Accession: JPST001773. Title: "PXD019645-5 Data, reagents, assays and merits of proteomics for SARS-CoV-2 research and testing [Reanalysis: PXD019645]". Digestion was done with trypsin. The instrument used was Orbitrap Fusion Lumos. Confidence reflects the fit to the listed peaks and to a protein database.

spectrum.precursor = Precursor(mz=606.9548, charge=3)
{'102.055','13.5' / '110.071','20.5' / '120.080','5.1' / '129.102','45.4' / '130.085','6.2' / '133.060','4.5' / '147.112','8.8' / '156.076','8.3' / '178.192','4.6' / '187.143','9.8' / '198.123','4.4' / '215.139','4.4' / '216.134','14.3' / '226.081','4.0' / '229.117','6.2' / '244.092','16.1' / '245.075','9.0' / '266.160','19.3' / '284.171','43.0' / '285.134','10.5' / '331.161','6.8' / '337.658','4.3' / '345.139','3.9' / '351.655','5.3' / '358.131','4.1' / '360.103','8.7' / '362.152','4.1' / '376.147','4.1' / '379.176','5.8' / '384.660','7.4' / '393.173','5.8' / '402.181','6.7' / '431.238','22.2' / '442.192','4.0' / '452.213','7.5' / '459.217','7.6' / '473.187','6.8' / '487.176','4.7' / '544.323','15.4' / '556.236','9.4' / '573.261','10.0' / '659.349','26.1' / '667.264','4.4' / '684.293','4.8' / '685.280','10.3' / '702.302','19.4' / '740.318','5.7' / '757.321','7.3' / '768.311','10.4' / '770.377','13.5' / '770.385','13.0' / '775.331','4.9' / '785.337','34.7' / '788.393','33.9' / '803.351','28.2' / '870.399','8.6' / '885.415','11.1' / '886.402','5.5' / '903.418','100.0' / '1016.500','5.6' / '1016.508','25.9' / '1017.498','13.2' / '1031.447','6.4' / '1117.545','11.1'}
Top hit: SKDQNETLDEDLFHK (99%)
Modified residues: none
Formula: C77H119N21O30
Monoisotopic mass: 1817.8432 Da
Intensity explained: 83%
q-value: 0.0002
Measured neutral mass: 1817.843 Da
Residues whose order the peaks leave open: S1-K2
Peak identities:
102.055: imm E
110.071: imm H
120.080: imm F
129.102: y1-H2O
130.085: y1-NH3
147.112: y1
187.143: int TL-CO
198.123: b2-H2O
215.139: int TL
216.134: b2
229.117: int LD
244.092: int DQ
245.075: int DE
266.160: y2-H2O
284.171: y2
285.134: int FH
331.161: b3
345.139: int NET
351.655: b6^2
360.103: int DED
393.173: b7-H2O^2
402.181: b7^2
431.238: y3
442.192: b4-NH3
452.213: y7^2
459.217: b4
473.187: int LDED
487.176: int DQNE
544.323: y4
556.236: b5-NH3
573.261: b5
659.349: y5
684.293: b6-H2O
685.280: b6-NH3
702.302: b6
770.385: y6-H2O
785.337: b7-H2O
788.393: y6
803.351: b7
885.415: y7-H2O
903.418: y7
1016.508: y8
1117.545: y9